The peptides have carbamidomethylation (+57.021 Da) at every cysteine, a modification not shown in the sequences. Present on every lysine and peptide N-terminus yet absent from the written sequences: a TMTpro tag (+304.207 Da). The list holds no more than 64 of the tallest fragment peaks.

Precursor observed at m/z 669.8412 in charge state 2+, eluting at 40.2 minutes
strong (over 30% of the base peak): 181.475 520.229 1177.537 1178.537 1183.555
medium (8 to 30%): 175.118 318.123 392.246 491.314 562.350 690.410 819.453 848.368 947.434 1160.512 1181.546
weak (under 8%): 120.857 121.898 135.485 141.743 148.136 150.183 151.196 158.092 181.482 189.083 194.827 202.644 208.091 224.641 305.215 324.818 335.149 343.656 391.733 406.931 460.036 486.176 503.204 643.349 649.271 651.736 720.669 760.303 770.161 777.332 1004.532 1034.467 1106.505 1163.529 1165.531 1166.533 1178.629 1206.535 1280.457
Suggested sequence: SVAQEGQCR (firm, 99%)
PTMs: only the fixed ones
Molecular formula: C47[13C]7H92N16[15N]2O19S
Monoisotopic mass: 1337.6682 Da
Error: -0.3 ppm
Explained intensity: 28%
Cleavages seen: 7 of 8
Source protein: Ubiquitin carboxyl-terminal hydrolase isozyme L1 (Uchl1, Q9R0P9)
Fragment matches:
y1-NH3: 158.092
y1: 175.118
cleaved tag: 305.215
y2-NH3: 318.123
y2: 335.149
b1: 392.246
b2: 491.314
y4-NH3: 503.204
y4: 520.229
b3: 562.350
y5: 649.271
b4: 690.410
y6-NH3: 760.303
y6: 777.332
b5: 819.453
y7: 848.368
y8: 947.434
b7: 1004.532

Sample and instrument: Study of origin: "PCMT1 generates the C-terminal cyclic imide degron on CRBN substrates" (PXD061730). Organisms in this study: Homo sapiens and Mus musculus. Protein cleavage by trypsin. The instrument was Orbitrap Eclipse, and the fragmentation method was HCD.